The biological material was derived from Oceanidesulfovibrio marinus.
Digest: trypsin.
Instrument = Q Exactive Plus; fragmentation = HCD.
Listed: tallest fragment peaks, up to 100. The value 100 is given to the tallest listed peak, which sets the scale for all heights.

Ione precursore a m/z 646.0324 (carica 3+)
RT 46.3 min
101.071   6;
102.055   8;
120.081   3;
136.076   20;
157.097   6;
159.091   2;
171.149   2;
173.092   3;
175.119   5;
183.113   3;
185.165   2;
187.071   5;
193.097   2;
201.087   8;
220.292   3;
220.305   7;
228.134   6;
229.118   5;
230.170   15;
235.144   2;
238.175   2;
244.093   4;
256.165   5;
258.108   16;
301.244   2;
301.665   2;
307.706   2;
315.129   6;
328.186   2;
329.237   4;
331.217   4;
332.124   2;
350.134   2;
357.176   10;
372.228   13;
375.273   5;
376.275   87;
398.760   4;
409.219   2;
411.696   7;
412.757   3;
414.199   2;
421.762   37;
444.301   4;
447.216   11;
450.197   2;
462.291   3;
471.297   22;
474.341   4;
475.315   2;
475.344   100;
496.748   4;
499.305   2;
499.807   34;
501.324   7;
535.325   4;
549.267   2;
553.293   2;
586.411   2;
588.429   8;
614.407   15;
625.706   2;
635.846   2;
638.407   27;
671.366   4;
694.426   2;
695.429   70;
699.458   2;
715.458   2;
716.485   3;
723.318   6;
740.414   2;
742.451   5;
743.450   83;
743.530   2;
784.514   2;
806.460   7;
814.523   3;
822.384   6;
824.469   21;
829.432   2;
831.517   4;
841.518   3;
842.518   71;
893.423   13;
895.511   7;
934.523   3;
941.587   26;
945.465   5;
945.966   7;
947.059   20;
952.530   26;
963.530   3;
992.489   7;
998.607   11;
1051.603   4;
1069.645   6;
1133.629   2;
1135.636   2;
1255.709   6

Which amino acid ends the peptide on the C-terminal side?
K (lysine).

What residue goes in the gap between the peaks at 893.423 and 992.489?
The observed gap, 99.066, agrees with the residue mass of valine (V), 99.068.

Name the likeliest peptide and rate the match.
[TMT6plex]-SM[Oxidation]SGDVAVLDQLVK[TMT6plex]
Confidence: secure, 99%

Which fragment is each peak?
101.071: imm. Q | 230.170: whole tag | 238.175: y2^2 | 328.186: int(VLD) | 357.176: int(LDQ) | 376.275: y1 | 475.344: y2 | 588.429: y3 | 699.458: y4-17 | 716.485: y4 | 723.318: b5 | 822.384: b6 | 831.517: y5 | 893.423: b7 | 992.489: b8

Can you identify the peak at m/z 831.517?
m/z 831.517: y5, the last 5 residues (DQLVK), charge 1+.

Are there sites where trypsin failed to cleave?
Missed sites: 0.

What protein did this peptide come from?
Pyridoxal phosphate-dependent aminotransferase family protein (DQK91_13205, A0A6P1ZG08), residues 186 to 199.

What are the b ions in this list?
b5, b6, b7 and b8.